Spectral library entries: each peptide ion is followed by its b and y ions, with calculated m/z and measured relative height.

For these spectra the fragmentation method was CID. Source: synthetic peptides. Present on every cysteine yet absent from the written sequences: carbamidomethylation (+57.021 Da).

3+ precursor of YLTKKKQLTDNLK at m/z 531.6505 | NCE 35
(260.197,1.5) y2
(277.155,10.6) b2
(374.240,16.7) y3
(378.202,3.0) b3
(381.747,10.6) b6++
(416.232,3.0) y7++
(445.777,6.1) b7++
(480.280,9.1) y8++
(489.267,6.1) y4
(502.319,9.1) b8++
(506.297,3.0) b4
(544.327,9.1) y9++
(590.314,13.6) y5
(608.375,12.1) y10++
(610.356,15.1) b10++
(634.392,6.1) b5
(658.898,100.0) y11++
(667.377,12.1) b11++
(703.398,16.7) y6
(715.440,36.4) y12++
(723.919,40.9) b12++
(762.487,3.0) b6
(831.457,6.1) y7
(959.552,4.5) y8
(1087.647,3.0) y9

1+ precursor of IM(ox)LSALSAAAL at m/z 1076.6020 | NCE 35
(532.280,5.0) b5
(545.329,11.0) y6
(616.366,4.0) y7
(645.364,10.0) b6
(703.398,4.0) y8
(732.396,6.0) b7
(803.433,29.0) b8
(816.483,9.0) y9
(874.470,55.0) b9
(945.507,100.0) b10
(963.518,4.0) y10

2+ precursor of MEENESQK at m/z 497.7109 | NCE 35
(147.113,4.0) y1
(246.127,1.3) y4++
(261.090,41.3) b2
(275.171,4.0) y2
(303.148,1.3) y5++
(362.203,18.7) y3
(367.669,2.7) y6++
(390.133,10.7) b3
(432.191,32.0) y7++
(491.246,30.7) y4
(504.176,1.3) b4
(605.289,21.3) y5
(633.218,9.3) b5
(720.250,2.7) b6
(734.332,100.0) y6
(848.309,8.0) b7
(863.374,34.7) y7

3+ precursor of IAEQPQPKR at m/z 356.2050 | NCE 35
(185.128,14.0) b2
(313.193,10.0) y5++
(377.222,3.0) y6++
(400.267,2.0) y3
(442.230,100.0) b4
(477.262,97.0) y8++
(625.378,5.0) y5

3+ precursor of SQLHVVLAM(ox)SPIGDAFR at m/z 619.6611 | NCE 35
(216.098,2.0) b2
(322.187,7.0) y2
(329.182,2.0) b3
(332.692,2.0) b6++
(339.682,2.0) y6++
(388.208,100.0) y7++
(389.235,6.0) b7++
(393.224,11.0) y3
(424.753,15.0) b8++
(431.725,53.0) y8++
(466.241,8.0) b4
(498.271,68.0) b9++
(505.242,29.0) y9++
(508.251,13.0) y4
(540.761,24.0) y10++
(541.787,68.0) b10++
(565.273,81.0) y5
(590.313,16.0) b11++
(597.303,17.0) y11++
(646.855,36.0) b12++
(664.378,26.0) b6
(675.366,12.0) b13++
(678.357,27.0) y6
(696.371,2.0) y13++
(732.879,8.0) b14++
(764.901,3.0) y14++
(768.398,11.0) b15++
(775.410,84.0) y7
(777.462,41.0) b7
(821.443,6.0) y15++
(841.932,12.0) b16++
(848.499,45.0) b8
(862.442,48.0) y8
(885.472,2.0) y16++
(995.534,19.0) b9
(1009.477,6.0) y9
(1082.566,33.0) b10

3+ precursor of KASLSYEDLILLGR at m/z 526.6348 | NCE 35
(175.119,2.0) y1
(229.658,4.0) y4++
(232.140,38.0) y2
(286.200,8.0) y5++
(287.171,2.0) b3
(342.742,2.0) y6++
(345.224,63.0) y3
(390.200,2.0) b7++
(400.255,3.0) b4
(447.714,2.0) b8++
(458.309,100.0) y4
(487.287,3.0) b5
(504.256,37.0) b9++
(560.798,49.0) b10++
(571.393,31.0) y5
(617.340,41.0) b11++
(650.351,3.0) b6
(673.882,44.0) b12++
(684.477,2.0) y6
(702.393,6.0) b13++
(779.393,2.0) b7
(799.504,2.0) y7
(894.420,7.0) b8
(1007.504,22.0) b9
(1120.589,7.0) b10
(1233.672,2.0) b11

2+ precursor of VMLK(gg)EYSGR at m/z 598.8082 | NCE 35
(175.119,1.0) y1
(231.116,10.0) b2
(232.140,6.0) y2
(319.172,13.0) y3
(344.200,3.0) b3
(427.212,13.0) y6++
(482.236,27.0) y4
(483.754,100.0) y7++
(549.274,23.0) y8++
(586.338,12.0) b4
(611.278,44.0) y5
(715.381,9.0) b5
(853.416,31.0) y6
(878.444,9.0) b6
(965.476,5.0) b7
(966.500,28.0) y7
(1022.498,2.0) b8
(1097.541,1.0) y8

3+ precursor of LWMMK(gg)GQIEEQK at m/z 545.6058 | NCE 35
(275.171,2.0) y2
(300.171,33.0) b2
(323.674,2.0) y5++
(387.703,3.0) y6++
(402.698,3.0) b5++
(404.214,4.0) y3
(416.214,4.0) y7++
(431.211,9.0) b3
(495.238,5.0) b7++
(533.257,17.0) y4
(537.283,16.0) y8++
(562.252,4.0) b4
(602.803,16.0) y9++
(616.302,2.0) b9++
(646.341,12.0) y5
(668.323,100.0) y10++
(680.823,3.0) b10++
(744.852,3.0) b11++
(761.363,13.0) y11++
(774.399,1.0) y6
(804.390,4.0) b5
(831.421,5.0) y7
(861.411,1.0) b6
(989.470,1.0) b7

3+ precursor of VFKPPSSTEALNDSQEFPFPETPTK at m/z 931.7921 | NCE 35
(345.213,7.0) y3
(375.239,2.0) b3
(446.261,10.0) y4
(458.742,4.0) y8++
(532.277,5.0) y9++
(575.304,2.0) y5
(636.335,1.0) b12++
(660.827,2.0) y11++
(672.356,55.0) y6
(693.849,4.0) b13++
(704.343,3.0) y12++
(737.365,3.0) b14++
(743.409,3.0) b7
(801.394,11.0) b15++
(818.878,3.0) y14++
(819.425,8.0) y7
(844.456,3.0) b8
(865.915,15.0) b16++
(875.420,5.0) y15++
(916.477,100.0) y8
(973.499,3.0) b9
(987.976,4.0) b18++
(1025.984,1.0) y18++
(1044.536,7.0) b10
(1063.546,39.0) y9
(1157.620,7.0) b11
(1161.542,2.0) y21++
(1174.558,23.0) b21++
(1192.589,19.0) y10
(1210.069,33.0) y22++
(1225.082,16.0) b22++
(1271.663,3.0) b12
(1274.116,7.0) y23++
(1320.647,5.0) y11
(1324.132,2.0) b24++
(1386.690,4.0) b13
(1407.679,4.0) y12
(1473.722,3.0) b14
(1522.706,3.0) y13
(1601.781,1.0) b15
(1636.749,3.0) y14
(1730.823,2.0) b16
(1749.833,3.0) y15
(1877.892,3.0) b17

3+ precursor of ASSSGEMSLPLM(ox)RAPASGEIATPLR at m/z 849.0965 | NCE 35
(385.256,5.4) y3
(486.303,10.8) y4
(519.205,5.4) b6
(556.309,16.2) y11++
(557.341,18.9) y5
(650.245,10.8) b7
(669.878,10.8) y13++
(670.425,27.0) y6
(682.321,2.7) b13++
(717.839,27.0) b14++
(737.277,8.1) b8
(743.396,16.2) y14++
(799.467,10.8) y7
(801.884,13.5) b16++
(856.489,8.1) y8
(873.911,2.7) b18++
(905.006,54.1) y17++
(938.432,8.1) b19++
(943.521,16.2) y9
(948.522,100.0) y18++
(994.974,10.8) b20++
(1014.558,72.9) y10
(1030.493,16.2) b21++
(1078.564,21.6) y20++
(1081.017,10.8) b22++
(1107.074,35.1) y21++
(1111.611,43.2) y11
(1150.590,13.5) y22++
(1182.648,5.4) y12
(1186.085,2.7) b24++
(1194.107,5.4) y23++
(1207.533,2.7) b12
(1434.672,5.4) b14